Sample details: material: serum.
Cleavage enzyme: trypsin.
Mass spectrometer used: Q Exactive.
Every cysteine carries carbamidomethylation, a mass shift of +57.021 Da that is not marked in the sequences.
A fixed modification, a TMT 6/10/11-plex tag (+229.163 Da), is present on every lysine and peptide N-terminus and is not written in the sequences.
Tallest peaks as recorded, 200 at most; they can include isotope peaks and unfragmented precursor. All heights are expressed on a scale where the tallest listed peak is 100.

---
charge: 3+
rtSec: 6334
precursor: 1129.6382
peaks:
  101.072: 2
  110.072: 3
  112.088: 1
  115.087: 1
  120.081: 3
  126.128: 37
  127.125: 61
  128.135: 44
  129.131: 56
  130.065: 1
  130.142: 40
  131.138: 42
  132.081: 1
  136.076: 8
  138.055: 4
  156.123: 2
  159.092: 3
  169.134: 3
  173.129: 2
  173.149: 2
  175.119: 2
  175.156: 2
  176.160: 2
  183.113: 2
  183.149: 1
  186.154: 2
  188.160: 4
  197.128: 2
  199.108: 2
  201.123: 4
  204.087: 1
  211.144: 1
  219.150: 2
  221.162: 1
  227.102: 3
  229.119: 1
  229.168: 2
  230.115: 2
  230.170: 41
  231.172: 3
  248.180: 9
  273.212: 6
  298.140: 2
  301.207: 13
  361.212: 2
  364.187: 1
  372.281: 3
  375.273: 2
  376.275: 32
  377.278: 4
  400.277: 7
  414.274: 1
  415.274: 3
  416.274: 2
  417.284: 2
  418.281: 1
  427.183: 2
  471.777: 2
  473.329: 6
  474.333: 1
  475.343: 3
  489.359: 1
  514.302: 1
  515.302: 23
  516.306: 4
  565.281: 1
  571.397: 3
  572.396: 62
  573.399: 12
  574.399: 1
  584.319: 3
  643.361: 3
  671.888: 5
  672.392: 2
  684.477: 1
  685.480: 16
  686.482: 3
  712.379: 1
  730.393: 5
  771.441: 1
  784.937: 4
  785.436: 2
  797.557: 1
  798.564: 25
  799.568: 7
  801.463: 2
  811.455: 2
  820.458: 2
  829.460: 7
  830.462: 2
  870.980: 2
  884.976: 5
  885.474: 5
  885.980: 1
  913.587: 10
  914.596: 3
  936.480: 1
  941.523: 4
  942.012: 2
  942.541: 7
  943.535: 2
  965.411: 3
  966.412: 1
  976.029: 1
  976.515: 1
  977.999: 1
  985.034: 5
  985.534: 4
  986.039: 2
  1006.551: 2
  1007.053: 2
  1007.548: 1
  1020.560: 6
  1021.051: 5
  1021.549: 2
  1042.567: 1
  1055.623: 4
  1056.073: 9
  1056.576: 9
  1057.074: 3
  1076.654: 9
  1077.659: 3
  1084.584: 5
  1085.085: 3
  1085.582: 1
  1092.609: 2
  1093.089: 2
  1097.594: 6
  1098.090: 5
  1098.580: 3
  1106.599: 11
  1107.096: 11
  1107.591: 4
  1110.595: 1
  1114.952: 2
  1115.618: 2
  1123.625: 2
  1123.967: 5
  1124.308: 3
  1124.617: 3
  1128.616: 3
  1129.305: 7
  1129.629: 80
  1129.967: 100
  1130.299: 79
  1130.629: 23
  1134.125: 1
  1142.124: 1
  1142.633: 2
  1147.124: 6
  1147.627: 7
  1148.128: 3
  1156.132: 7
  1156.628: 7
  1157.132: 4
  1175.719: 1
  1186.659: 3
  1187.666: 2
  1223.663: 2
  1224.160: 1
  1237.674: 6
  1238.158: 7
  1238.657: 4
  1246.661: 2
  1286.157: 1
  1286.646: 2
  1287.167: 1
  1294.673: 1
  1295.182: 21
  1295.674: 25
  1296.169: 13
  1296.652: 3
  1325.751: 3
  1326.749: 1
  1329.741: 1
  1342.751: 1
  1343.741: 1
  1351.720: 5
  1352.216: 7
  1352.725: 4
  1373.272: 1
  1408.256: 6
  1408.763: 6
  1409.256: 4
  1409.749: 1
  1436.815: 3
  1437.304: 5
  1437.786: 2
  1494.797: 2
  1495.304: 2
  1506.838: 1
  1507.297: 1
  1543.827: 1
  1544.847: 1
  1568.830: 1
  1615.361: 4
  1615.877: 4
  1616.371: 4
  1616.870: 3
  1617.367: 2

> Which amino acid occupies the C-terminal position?
It is lysine (K).

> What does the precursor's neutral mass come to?
The calculation (m/z − 1.00728) × 3 returns 3385.893 Da.

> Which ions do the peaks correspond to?
101.072 -> imm(Q); 112.088 -> imm(R-NH3); 126.128 -> reporter; 127.125 -> reporter; 128.135 -> reporter; 129.131 -> reporter; 130.142 -> reporter; 131.138 -> reporter; 136.076 -> imm(Y); 169.134 -> internal PV-CO; 173.129 -> internal LS-CO; 183.113 -> internal LS-H2O; 183.149 -> internal LP-CO; 197.128 -> internal PV; 199.108 -> internal PE-CO; 201.123 -> internal LS; 211.144 -> internal LP; 227.102 -> internal PE; 229.119 -> internal N(+0.98)L; 230.115 -> internal SAA; 230.170 -> tag ion; 231.172 -> tag ion 13C; 273.212 -> a1; 298.140 -> internal PEA; 301.207 -> b1; 364.187 -> internal TVY; 372.281 -> a2; 376.275 -> y1; 377.278 -> y1 13C; 400.277 -> b2; 427.183 -> internal PEAE; 475.343 -> y2; 515.302 -> b3; 516.306 -> b3 13C; 572.396 -> y3; 573.399 -> y3 13C; 574.399 -> y3 13C2; 643.361 -> b4; 671.888 -> b10 2+; 672.392 -> b10 2+ 13C; 685.480 -> y4; 686.482 -> y4 13C; 712.379 -> b5-H2O; 730.393 -> b5; 784.937 -> b12 2+; 785.436 -> b12 2+ 13C; 798.564 -> y5; 799.568 -> y5 13C; 801.463 -> y13-NH3 2+; 811.455 -> b6-H2O; 820.458 -> b13 2+; 829.460 -> b6; 830.462 -> b6 13C; 884.976 -> b14 2+; 885.474 -> b14 2+ 13C; 885.980 -> b14 2+ 13C2; 913.587 -> y6; 914.596 -> y6 13C; 941.523 -> b15 2+; 942.541 -> b7; 976.029 -> b16-H2O 2+; 976.515 -> b16-NH3 2+; 985.034 -> b16 2+; 985.534 -> b16 2+ 13C; 986.039 -> b16 2+ 13C2; 1020.560 -> b17 2+; 1055.623 -> b8; 1056.073 -> b18 2+; 1056.576 -> b18 2+ 13C; 1057.074 -> b18 2+ 13C2; 1076.654 -> y7; 1077.659 -> y7 13C; 1092.609 -> y18-NH3 2+; 1097.594 -> b19-H2O 2+; 1098.090 -> b19-H2O 2+ 13C; 1106.599 -> b19 2+; 1107.096 -> b19 2+ 13C; 1107.591 -> b19 2+ 13C2; 1123.625 -> parent-H2O 3+; 1123.967 -> parent-H2O 3+ 13C; 1124.308 -> parent-H2O 3+ 13C2; 1147.124 -> b20-H2O 2+; 1147.627 -> b20-H2O 2+ 13C; 1148.128 -> b20-H2O 2+ 13C2; 1156.132 -> b20 2+; 1156.628 -> b20 2+ 13C; 1157.132 -> b20 2+ 13C2; 1175.719 -> y8; 1186.659 -> b9; 1187.666 -> b9 13C; 1237.674 -> b21 2+; 1286.157 -> b22-H2O 2+; 1295.182 -> b22 2+; 1295.674 -> b22 2+ 13C; 1296.169 -> b22 2+ 13C2; 1325.751 -> b10-NH3; 1326.749 -> b10-NH3 13C; 1351.720 -> b23 2+; 1352.216 -> b23 2+ 13C; 1352.725 -> b23 2+ 13C2; 1408.256 -> b24 2+; 1408.763 -> b24 2+ 13C; 1409.256 -> b24 2+ 13C2; 1409.749 -> b24 2+ 13C3; 1436.815 -> y24 2+

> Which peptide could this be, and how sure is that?
AVDQSVLLMRPEAELSAATVYN(+0.98)LLPVK [near certain]

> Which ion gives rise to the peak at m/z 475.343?
It is y2 at m/z 475.343: the last 2 residues (VK), charge 1+.

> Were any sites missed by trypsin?
There are none.

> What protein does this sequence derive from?
Alpha-2-macroglobulin (A2M, Q7SIH1), residues 599 to 625.